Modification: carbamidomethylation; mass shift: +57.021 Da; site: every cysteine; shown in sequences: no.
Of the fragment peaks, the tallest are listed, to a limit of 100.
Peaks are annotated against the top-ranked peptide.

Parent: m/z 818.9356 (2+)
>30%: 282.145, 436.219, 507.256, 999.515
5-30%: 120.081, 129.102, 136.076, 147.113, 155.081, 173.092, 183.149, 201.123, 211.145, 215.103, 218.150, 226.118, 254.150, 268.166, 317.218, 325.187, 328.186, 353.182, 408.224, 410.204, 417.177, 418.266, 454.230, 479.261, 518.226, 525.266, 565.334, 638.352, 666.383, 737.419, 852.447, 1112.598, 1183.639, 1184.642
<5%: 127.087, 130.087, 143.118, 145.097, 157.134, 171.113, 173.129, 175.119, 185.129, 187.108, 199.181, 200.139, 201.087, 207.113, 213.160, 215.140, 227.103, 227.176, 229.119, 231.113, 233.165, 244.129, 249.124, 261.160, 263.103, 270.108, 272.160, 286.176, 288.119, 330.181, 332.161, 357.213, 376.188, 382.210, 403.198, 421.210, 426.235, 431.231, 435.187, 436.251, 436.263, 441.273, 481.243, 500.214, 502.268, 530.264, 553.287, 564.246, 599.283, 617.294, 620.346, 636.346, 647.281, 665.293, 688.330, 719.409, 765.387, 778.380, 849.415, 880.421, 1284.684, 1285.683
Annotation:
147.11	y1
218.15	y2
317.22	y3
418.27	y4
565.33	y5
666.38	y6
737.42	y7
852.45	y8
999.52	y9
1112.60	y10
1183.64	y11
1284.68	y12
282.15	b3
353.18	b4
454.23	b5
525.27	b6
638.35	b7
129.10	y1-H2O
130.09	y1-NH3
200.14	y2-H2O
201.12	y2-NH3
719.41	y7-H2O
436.22	b5-H2O
507.26	b6-H2O
620.35	b7-H2O
254.15	a3
325.19	a4
426.24	a5
143.12	GI-CO internal
145.10	AT-CO internal
155.08	AT-H2O internal
157.13	IA-CO internal
171.11	GI internal
173.09	AT internal
185.13	IA internal
226.12	ATA-H2O internal
231.11	TF-H2O internal
233.17	LF-CO internal
244.13	ATA internal
249.12	TF internal
261.16	LF internal
263.10	FD internal
268.17	IAT-H2O internal
270.11	DAT-H2O internal
272.16	TVA internal
286.18	IAT internal
288.12	DAT internal
357.21	IATA internal
376.19	LFD internal
421.21	ATFT internal
435.19	FDAT internal
120.08	Imm-F
1184.64	y11 isotope
1285.68	y12 isotope
Possible sequences:
1) [Gln->pyro-Glu]-QGIATALFDATFTVAK (0.99)
Precursor error: +3.6 ppm | Matched intensity: 81% | Protein: Acetyltransferase (VSAL_I1494, B6EL79) | Precursor neutral mass: 1635.857 Da | Order taken from the database: Q1-I3

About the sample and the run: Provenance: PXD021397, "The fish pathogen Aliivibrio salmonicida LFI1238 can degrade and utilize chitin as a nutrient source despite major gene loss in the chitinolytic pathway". The sample was obtained from Aliivibrio salmonicida LFI1238. Recorded for this sample: strain: LFI1238; medium: minimal medium with 1% beta-chitin as sole carbon source; time: mid-exponential phase. Protease: trypsin. The spectra come from Q Exactive, and fragmentation was by HCD.